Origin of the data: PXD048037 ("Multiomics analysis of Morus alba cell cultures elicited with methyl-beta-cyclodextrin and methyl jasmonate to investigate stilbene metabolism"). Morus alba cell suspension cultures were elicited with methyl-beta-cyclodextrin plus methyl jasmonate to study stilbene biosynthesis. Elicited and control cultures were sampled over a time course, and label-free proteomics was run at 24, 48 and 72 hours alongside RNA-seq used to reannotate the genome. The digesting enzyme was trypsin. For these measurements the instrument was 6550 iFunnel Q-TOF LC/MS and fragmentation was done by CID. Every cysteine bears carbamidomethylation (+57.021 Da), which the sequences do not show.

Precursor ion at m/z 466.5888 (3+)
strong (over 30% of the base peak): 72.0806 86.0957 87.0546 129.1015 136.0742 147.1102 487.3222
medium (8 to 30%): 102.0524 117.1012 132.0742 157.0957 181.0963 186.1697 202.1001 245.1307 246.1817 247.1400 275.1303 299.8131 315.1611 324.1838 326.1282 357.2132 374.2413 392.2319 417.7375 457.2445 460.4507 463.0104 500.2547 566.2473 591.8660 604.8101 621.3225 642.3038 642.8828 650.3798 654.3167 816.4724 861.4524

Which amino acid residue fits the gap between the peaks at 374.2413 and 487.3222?
The residue mass of leucine or isoleucine (L/I) is 113.0841, which matches the gap of 113.0809.

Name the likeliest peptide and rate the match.
  GVYSLNNYLQVK	0.99

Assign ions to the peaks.
  136.0742 Y immonium
  129.1015 a2
  487.3222 y4
  86.0957 L/I immonium
  87.0546 N immonium
  72.0806 V immonium
  147.1102 y1
  157.0957 b2
  621.3225 y10++
  650.3798 y5
  861.4524 y7-NH3
  246.1817 y2
  357.2132 y3-NH3
  315.1611 int SLN
  374.2413 y3

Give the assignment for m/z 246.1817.
m/z 246.1817 = y2; the last 2 residues (VK), charge 1+.